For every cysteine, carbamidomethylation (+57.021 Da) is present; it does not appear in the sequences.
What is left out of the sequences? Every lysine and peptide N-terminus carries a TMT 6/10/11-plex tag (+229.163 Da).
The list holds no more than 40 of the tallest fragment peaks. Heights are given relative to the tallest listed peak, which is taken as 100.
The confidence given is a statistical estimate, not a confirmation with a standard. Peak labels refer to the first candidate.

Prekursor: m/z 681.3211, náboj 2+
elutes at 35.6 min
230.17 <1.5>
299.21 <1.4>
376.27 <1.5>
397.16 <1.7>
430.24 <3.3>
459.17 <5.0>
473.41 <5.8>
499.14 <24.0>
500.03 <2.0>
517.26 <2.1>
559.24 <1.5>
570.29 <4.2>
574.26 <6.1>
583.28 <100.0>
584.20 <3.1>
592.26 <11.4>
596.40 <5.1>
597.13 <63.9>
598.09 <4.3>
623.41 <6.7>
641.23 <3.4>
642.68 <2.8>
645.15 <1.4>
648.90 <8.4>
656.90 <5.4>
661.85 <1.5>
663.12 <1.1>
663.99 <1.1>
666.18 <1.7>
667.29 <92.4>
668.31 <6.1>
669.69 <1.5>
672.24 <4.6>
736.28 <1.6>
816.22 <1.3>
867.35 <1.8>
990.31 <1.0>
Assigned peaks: 376.27 -> y1, 430.24 -> b2-H3PO4, 473.41 -> y2, 570.29 -> y3, 597.13 -> b3-H3PO4, 598.09 -> b3-H3PO4+i, 667.29 -> y4 or a3, 672.24 -> precursor-H2O²⁺
Best candidate: S(ph)MS(ph)PPPK
Confidence: 99%
Mods: phosphorylation on S1 and phosphorylation on S3
Mass error: +0.6 ppm
Explained intensity: 46%
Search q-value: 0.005
From protein: Serine/arginine-rich splicing factor 6 (Srsf6, Q3TWW8)
Location: 314-320
Protein's organism: Mus musculus
Precursor neutral mass: 1360.628 Da
Order not shown by the fragments: S1-P4

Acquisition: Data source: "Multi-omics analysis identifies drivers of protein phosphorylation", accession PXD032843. Sample organism: Mus musculus. The sample: strain: Collaborative Cross strains (mixed in multiplex); material: liver; treatment: fasted 6 hours; extract: Fe-NTA phosphopeptide enrichment; multiplexed samples: male and female mice of 58 Collaborative Cross strains plus pooled reference. Digestion was done with trypsin. The fragmentation method was CID. Low-resolution MS/MS; allow 0.5 m/z on fragment masses.